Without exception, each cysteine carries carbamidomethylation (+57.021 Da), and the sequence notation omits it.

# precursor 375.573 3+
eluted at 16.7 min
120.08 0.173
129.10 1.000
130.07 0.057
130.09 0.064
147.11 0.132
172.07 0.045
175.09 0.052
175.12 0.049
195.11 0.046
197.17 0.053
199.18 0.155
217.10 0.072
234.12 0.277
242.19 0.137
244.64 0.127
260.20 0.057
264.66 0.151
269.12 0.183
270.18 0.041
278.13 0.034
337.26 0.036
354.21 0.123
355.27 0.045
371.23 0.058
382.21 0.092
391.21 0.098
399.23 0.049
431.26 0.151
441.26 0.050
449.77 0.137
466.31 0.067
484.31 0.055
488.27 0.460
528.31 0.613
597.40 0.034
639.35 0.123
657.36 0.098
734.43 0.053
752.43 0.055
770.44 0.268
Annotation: y1 = 147.11 | y2 = 260.20 | y4 = 431.26 | y5 = 528.31 | y5^2 = 264.66 | y6 = 657.36 | y7 = 770.44 | y8^2 = 449.77 | b3 = 355.27 | b5 = 597.40 | y1-18 = 129.10 | y1-17 = 130.09 | y2-18 = 242.19 | y6-18 = 639.35 | y7-18 = 752.43 | y8-17^2 = 441.26 | b3-18 = 337.26 | a2 = 199.18 | internal-PGN = 269.12 | internal-KLE = 371.23 | internal-PGNI = 382.21 | internal-LKLE = 484.31
Likeliest peptide: LLKLEPGNIK
Match confidence: 99%
Mods: none; Elemental formula: C52H93N13O14; Share of listed intensity explained: 66%; Bonds covered: 7 of 9; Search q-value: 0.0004; From protein: Protein DIA2 (DIA2, Q08496); Protein's organism: Saccharomyces cerevisiae; Residues the ladder does not order: G7-N8

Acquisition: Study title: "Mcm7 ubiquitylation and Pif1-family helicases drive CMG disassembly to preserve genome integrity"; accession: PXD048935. The sample is from Saccharomyces cerevisiae. Sample conditions: strain: W303 background; material: cell extract immunoprecipitate; time: mid S-phase; extract: IgG immunoprecipitation, gel lane cut into 40 slices. Digested with trypsin. Measured on Orbitrap Exploris 480.